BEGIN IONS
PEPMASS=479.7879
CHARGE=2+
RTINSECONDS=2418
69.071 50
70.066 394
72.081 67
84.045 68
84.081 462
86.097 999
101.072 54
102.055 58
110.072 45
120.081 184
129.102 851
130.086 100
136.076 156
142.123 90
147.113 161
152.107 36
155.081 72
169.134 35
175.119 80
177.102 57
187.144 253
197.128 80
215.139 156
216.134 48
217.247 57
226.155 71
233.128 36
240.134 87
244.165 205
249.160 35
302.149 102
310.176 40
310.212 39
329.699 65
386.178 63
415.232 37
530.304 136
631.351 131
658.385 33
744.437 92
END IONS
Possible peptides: {"LTLTGAQVR": "99%"}
Modified residues: none
Elemental formula: C41H75N13O13
Calculated monoisotopic mass: 957.5607 Da
Matched intensity: 37%
Neutral mass: 957.561 Da
Annotated peaks: Imm-V = 72.081, Imm-Q-NH3 = 84.045, Imm-L/I = 86.097, Imm-Q = 101.072, y1+ = 175.119, a2+ = 187.144, b2-H2O+ = 197.128, b2+ = 215.139, b3-H2O+ = 310.212, y5+ = 530.304, y6+ = 631.351, y7+ = 744.437

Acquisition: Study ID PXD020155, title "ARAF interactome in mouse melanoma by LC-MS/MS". The material is from Mus musculus. Sample details: strain: NRAS-mutated mouse melanoma cells; material: cultured melanoma cells; medium: HAM F-12 with 10% fetal bovine serum; extract: anti-ARAF immunoprecipitation, on-bead tryptic digest. Digested with trypsin. Spectra from Q Exactive HF-X, fragmentation method HCD.